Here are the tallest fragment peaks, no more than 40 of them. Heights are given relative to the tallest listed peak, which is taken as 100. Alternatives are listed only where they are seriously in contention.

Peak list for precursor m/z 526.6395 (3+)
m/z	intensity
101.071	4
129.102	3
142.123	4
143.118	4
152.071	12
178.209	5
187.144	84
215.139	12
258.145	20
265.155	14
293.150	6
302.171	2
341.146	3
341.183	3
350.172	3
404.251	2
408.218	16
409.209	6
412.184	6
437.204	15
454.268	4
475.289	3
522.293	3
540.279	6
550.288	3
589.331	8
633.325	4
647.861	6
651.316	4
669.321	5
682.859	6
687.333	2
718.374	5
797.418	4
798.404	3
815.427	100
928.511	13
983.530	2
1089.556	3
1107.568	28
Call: unidentified

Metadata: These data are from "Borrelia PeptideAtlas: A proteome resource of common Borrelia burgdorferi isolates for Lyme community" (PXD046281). The analysed material came from Borreliella burgdorferi. Recorded for this sample: run type: fraction series; strain: B31-5A4; extract: total proteome, high pH reversed-phase fractionation; fraction: fraction 2.